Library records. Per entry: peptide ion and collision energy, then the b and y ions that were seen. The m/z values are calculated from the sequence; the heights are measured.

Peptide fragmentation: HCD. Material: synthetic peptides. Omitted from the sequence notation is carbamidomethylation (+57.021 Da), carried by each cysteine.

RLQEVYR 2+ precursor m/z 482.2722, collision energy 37
m/z=175.119; relInt=100; ann=y1
m/z=264.150; relInt=4; ann=b4(2+)
m/z=270.192; relInt=8; ann=b2
m/z=338.182; relInt=11; ann=y2
m/z=398.251; relInt=14; ann=b3
m/z=437.251; relInt=27; ann=y3
m/z=527.294; relInt=86; ann=b4
m/z=566.293; relInt=14; ann=y4
m/z=626.362; relInt=56; ann=b5
m/z=694.352; relInt=40; ann=y5
m/z=789.425; relInt=28; ann=b6
m/z=807.436; relInt=60; ann=y6

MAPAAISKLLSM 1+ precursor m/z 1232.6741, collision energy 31
m/z=300.138; relInt=3; ann=b3
m/z=371.175; relInt=15; ann=b4
m/z=442.212; relInt=59; ann=b5
m/z=555.296; relInt=52; ann=b6
m/z=591.353; relInt=17; ann=y5
m/z=642.328; relInt=15; ann=b7
m/z=678.385; relInt=27; ann=y6
m/z=770.423; relInt=21; ann=b8
m/z=791.470; relInt=7; ann=y7
m/z=862.507; relInt=4; ann=y8
m/z=883.507; relInt=100; ann=b9
m/z=996.591; relInt=58; ann=b10
m/z=1030.597; relInt=21; ann=y10
m/z=1083.623; relInt=17; ann=b11

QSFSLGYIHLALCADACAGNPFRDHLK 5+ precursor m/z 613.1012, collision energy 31
m/z=147.113; relInt=27; ann=y1
m/z=216.098; relInt=11; ann=b2
m/z=260.197; relInt=11; ann=y2
m/z=363.166; relInt=6; ann=b3
m/z=397.256; relInt=12; ann=y3
m/z=438.884; relInt=18; ann=y11(3+)
m/z=450.198; relInt=5; ann=b4
m/z=456.756; relInt=12; ann=y7(2+)
m/z=462.563; relInt=6; ann=y12(3+)
m/z=512.283; relInt=3; ann=y4
m/z=513.778; relInt=6; ann=y8(2+)
m/z=517.259; relInt=6; ann=b9(2+)
m/z=542.288; relInt=42; ann=y9(2+)
m/z=573.801; relInt=7; ann=b10(2+)
m/z=577.807; relInt=100; ann=y10(2+)
m/z=609.319; relInt=28; ann=b11(2+)
m/z=657.822; relInt=86; ann=y11(2+)
m/z=665.861; relInt=20; ann=b12(2+)
m/z=693.341; relInt=59; ann=y12(2+)
m/z=722.683; relInt=2; ann=y19(3+)
m/z=745.877; relInt=4; ann=b13(2+)
m/z=750.854; relInt=33; ann=y13(2+)
m/z=783.367; relInt=3; ann=b7
m/z=786.373; relInt=15; ann=y14(2+)
m/z=838.909; relInt=5; ann=b15(2+)
m/z=866.388; relInt=4; ann=y15(2+)
m/z=912.505; relInt=13; ann=y7
m/z=1083.569; relInt=4; ann=y9
m/z=1154.607; relInt=3; ann=y10
m/z=1217.631; relInt=3; ann=b11
m/z=1314.637; relInt=5; ann=y11

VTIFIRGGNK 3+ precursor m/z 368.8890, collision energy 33
m/z=147.113; relInt=31; ann=y1
m/z=201.123; relInt=8; ann=b2
m/z=261.156; relInt=14; ann=y2
m/z=318.177; relInt=2; ann=y3
m/z=322.696; relInt=2; ann=y6(2+)
m/z=375.199; relInt=6; ann=y4
m/z=396.230; relInt=26; ann=y7(2+)
m/z=452.772; relInt=11; ann=y8(2+)
m/z=503.296; relInt=4; ann=y9(2+)
m/z=531.300; relInt=11; ann=y5
m/z=574.360; relInt=2; ann=b5
m/z=644.384; relInt=33; ann=y6
m/z=791.452; relInt=100; ann=y7
m/z=904.536; relInt=3; ann=y8

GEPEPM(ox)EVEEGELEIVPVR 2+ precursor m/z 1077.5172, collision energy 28
m/z=175.119; relInt=3; ann=y1
m/z=187.071; relInt=1; ann=b2
m/z=274.187; relInt=1; ann=y2
m/z=284.124; relInt=2; ann=b3
m/z=371.240; relInt=34; ann=y3
m/z=413.167; relInt=5; ann=b4
m/z=470.309; relInt=12; ann=y4
m/z=583.393; relInt=4; ann=y5
m/z=657.255; relInt=1; ann=b6
m/z=712.435; relInt=5; ann=y6
m/z=786.297; relInt=2; ann=b7
m/z=825.519; relInt=5; ann=y7
m/z=871.438; relInt=100; ann=y15(2+)
m/z=885.366; relInt=5; ann=b8
m/z=954.562; relInt=2; ann=y8
m/z=984.485; relInt=88; ann=y17(2+)
m/z=1011.583; relInt=10; ann=y9
m/z=1014.408; relInt=2; ann=b9
m/z=1049.006; relInt=1; ann=y18(2+)
m/z=1140.626; relInt=7; ann=y10
m/z=1143.451; relInt=2; ann=b10
m/z=1269.668; relInt=14; ann=y11
m/z=1329.515; relInt=1; ann=b12
m/z=1368.737; relInt=6; ann=y12
m/z=1497.780; relInt=3; ann=y13
m/z=1571.642; relInt=1; ann=b14
m/z=1644.815; relInt=1; ann=y14
m/z=1741.868; relInt=4; ann=y15
m/z=1783.794; relInt=1; ann=b16

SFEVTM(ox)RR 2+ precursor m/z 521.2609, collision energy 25
m/z=175.119; relInt=48; ann=y1
m/z=235.108; relInt=56; ann=b2
m/z=290.155; relInt=5; ann=y4(2+)
m/z=331.220; relInt=6; ann=y2
m/z=339.689; relInt=100; ann=y5(2+)
m/z=364.150; relInt=55; ann=b3
m/z=404.211; relInt=17; ann=y6(2+)
m/z=463.219; relInt=15; ann=b4
m/z=477.745; relInt=5; ann=y7(2+)
m/z=564.266; relInt=5; ann=b5
m/z=579.303; relInt=9; ann=y4
m/z=678.372; relInt=8; ann=y5
m/z=807.414; relInt=9; ann=y6
m/z=867.403; relInt=32; ann=b7

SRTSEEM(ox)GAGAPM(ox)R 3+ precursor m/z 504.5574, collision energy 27
m/z=175.119; relInt=1; ann=y1
m/z=210.107; relInt=7; ann=y3(2+)
m/z=244.140; relInt=3; ann=b2
m/z=245.626; relInt=2; ann=y4(2+)
m/z=274.136; relInt=1; ann=y5(2+)
m/z=309.655; relInt=2; ann=y6(2+)
m/z=322.154; relInt=1; ann=y2
m/z=338.166; relInt=1; ann=y7(2+)
m/z=345.188; relInt=1; ann=b3
m/z=345.656; relInt=4; ann=b6(2+)
m/z=411.683; relInt=7; ann=y8(2+)
m/z=419.207; relInt=31; ann=y3
m/z=432.220; relInt=4; ann=b4
m/z=447.685; relInt=25; ann=b8(2+)
m/z=476.205; relInt=1; ann=y9(2+)
m/z=483.203; relInt=34; ann=b9(2+)
m/z=490.244; relInt=9; ann=y4
m/z=511.714; relInt=6; ann=b10(2+)
m/z=547.266; relInt=100; ann=y5
m/z=561.263; relInt=16; ann=b5
m/z=618.303; relInt=12; ann=y6
m/z=675.324; relInt=41; ann=y7
m/z=690.305; relInt=34; ann=b6
m/z=822.360; relInt=1; ann=y8
m/z=837.341; relInt=8; ann=b7
m/z=894.362; relInt=24; ann=b8
m/z=965.399; relInt=2; ann=b9
m/z=1022.421; relInt=4; ann=b10
m/z=1093.458; relInt=1; ann=b11